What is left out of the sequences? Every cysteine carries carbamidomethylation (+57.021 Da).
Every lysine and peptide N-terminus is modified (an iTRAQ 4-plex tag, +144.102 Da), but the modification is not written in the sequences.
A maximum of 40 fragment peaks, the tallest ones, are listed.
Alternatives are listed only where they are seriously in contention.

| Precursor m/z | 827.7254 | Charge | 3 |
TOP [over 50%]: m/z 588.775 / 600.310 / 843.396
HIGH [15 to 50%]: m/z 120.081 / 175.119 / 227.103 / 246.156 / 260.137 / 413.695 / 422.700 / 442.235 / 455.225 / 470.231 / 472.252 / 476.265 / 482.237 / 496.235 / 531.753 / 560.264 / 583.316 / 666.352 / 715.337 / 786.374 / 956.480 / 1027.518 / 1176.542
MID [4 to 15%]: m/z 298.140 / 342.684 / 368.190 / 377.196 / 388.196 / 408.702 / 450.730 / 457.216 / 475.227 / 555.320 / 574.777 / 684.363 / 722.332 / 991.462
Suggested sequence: MGHLTCFAGGMFALGADGAPEAR [99%]
Elemental formula: C104[13C]3H165N30[15N]O31S3
Precursor error: +0.9 ppm
Intensity explained: 83%
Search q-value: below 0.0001
Precursor neutral mass: 2480.154 Da
Interpreted peaks: {"120.081": "immonium F", "175.119": "y1", "227.103": "int. PE", "246.156": "y2", "298.140": "int. APE", "342.684": "b5^2", "413.695": "b6-H2O^2", "422.700": "b6^2", "442.235": "a3", "455.225": "y4-NH3", "470.231": "b3", "472.252": "y4", "496.235": "b7^2", "531.753": "b8^2", "555.320": "a4", "560.264": "b9^2", "583.316": "b4", "588.775": "b10^2", "600.310": "y6", "666.352": "b5-H2O", "684.363": "b5", "715.337": "y7", "786.374": "y8", "843.396": "y9", "956.480": "y10", "991.462": "b7", "1027.518": "y11", "1176.542": "b10"}

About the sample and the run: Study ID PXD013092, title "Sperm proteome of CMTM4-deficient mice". Derived from Mus musculus. Recorded for this sample: material: sperm; itraq mix: Cmtm4 knockout and wild type. Enzyme used for proteolysis: trypsin. Mass spectrometer: Q Exactive.